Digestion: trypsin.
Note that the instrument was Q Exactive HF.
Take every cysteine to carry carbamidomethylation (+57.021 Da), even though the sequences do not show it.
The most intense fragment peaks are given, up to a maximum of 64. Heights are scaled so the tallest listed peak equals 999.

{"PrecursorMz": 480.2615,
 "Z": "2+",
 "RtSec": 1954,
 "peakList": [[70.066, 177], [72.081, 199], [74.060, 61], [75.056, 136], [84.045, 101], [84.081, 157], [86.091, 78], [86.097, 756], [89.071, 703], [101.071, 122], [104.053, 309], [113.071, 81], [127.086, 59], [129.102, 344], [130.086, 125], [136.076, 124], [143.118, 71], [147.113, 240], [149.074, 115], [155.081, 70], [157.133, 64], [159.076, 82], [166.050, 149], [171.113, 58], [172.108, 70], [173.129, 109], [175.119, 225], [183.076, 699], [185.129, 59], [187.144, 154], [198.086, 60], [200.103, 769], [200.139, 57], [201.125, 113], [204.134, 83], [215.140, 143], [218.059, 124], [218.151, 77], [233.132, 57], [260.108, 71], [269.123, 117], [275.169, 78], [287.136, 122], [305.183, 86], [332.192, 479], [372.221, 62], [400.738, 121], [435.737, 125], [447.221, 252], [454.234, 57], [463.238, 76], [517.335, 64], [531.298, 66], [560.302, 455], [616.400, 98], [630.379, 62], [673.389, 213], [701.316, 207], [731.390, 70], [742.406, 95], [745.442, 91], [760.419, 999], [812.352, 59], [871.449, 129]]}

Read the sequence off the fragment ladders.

At charge 2+, a precursor m/z of 480.2615 gives a neutral mass of 958.508 Da.

y-ion ladder, read starting at the C-terminus, from H2O plus a proton (19.018):
y1 147.113: +128.095 = K
y2 218.151: +71.038 = A
y3 275.169: +57.018 = G
y4 332.192: +57.023 = G
y5 447.221: +115.029 = D
y6 560.302: +113.081 = L/I
y7 673.389: +113.087 = L/I
y8 760.419: +87.030 = S
Remainder from the last y ion to MH+: 199.10 = a gap, perhaps A + Q

We read the b series from the N-terminus, starting from a proton (1.007):
b2 200.103: +199.096 = a gap, perhaps A + Q
b3 287.136: +87.033 = S

Result: [199.096]SLLDGGAK, incomplete where a mass is shown. Mass does not tell L from I, so L stands for either.

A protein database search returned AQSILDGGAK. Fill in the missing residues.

AQ weighs 199.096, for the gap of 199.096.
The whole peptide comes to 958.508 Da, against 958.508 measured.

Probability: 0.99
Ions assigned: imm. Q-NH3 84.05, imm. K-NH3 84.08, imm. L/I 86.10, imm. Q 101.07, y1-H2O 129.10, y1-NH3 130.09, y1 147.11, a2 172.11, b2-NH3 183.08, b2 200.10, y2-H2O 200.14, y2-NH3 201.13, y2 218.15, b3-H2O 269.12, y3 275.17, b3 287.14, y4 332.19, y9-H2O^2 435.74, y5 447.22, y6 560.30, y7 673.39, y8-H2O 742.41, y8 760.42, y9-NH3 871.45